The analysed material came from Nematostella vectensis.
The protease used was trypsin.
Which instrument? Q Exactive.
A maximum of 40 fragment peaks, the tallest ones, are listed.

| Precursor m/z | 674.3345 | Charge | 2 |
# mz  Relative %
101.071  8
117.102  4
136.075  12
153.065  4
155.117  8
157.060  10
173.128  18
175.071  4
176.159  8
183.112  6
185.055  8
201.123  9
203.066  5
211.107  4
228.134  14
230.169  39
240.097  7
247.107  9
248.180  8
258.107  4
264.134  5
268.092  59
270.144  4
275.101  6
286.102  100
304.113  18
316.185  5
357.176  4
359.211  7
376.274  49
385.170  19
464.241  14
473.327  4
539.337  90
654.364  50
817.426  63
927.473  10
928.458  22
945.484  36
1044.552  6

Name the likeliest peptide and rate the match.
DSTVQYDYK[TMT6plex]
How sure: very high, 99%

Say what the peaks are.
101.071 immonium Q; 136.075 immonium Y; 173.128 int TV-CO; 175.071 a2+; 183.112 int TV-H2O; 185.055 b2-H2O+; 201.123 int TV; 203.066 b2+; 228.134 int VQ; 230.169 whole tag; 286.102 b3-H2O+; 304.113 b3+; 376.274 y1+; 385.170 b4-H2O+; 464.241 y5-H2O++; 539.337 y2+; 654.364 y3+; 817.426 y4+; 927.473 y5-H2O+; 928.458 y5-NH3+; 945.484 y5+; 1044.552 y6+

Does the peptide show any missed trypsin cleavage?
Missed cleavages: none.

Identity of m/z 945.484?
You are looking at y5+ at m/z 945.484, which corresponds to the last 5 residues (QYDYK), charge 1+.

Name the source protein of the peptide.
ZP domain-containing protein (NEMVEDRAFT_v1g204835, A7S0C8), residues 265 to 273.